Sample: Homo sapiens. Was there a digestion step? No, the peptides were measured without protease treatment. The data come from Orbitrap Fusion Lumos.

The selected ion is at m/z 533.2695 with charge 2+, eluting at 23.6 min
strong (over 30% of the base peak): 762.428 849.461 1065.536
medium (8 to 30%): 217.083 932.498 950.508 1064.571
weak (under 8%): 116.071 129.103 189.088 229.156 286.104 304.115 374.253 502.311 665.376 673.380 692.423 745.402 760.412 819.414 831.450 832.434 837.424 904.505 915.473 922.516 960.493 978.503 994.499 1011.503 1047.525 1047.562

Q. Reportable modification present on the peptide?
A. No modifications to list.

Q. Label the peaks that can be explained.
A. 374.253 y3 +RKA | 502.311 y4 +Q | 665.376 y5 +Y | 762.428 y6 +P | 849.461 y7 +S | 978.503 y8 +E | 217.083 b2 +SE | 304.115 b3 +S | 745.402 y6-17 | 831.450 y7-18 | 832.434 y7-17 | 960.493 y8-18 | 286.104 b3-18 | 189.088 a2 | 1065.536 prec | 673.380 internal-PYQRK

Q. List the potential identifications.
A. SESPYQRKA
Probability correct: 99%

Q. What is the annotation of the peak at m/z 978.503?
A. The annotation at m/z 978.503 is y8, which stands for the last 8 residues (ESPYQRKA), charge 1+.

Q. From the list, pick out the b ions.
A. b2 and b3.

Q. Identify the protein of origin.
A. Importin-4 (IPO4, Q8TEX9), residues 363 to 371.

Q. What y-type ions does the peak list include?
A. y3, y4, y5, y6, y7 and y8.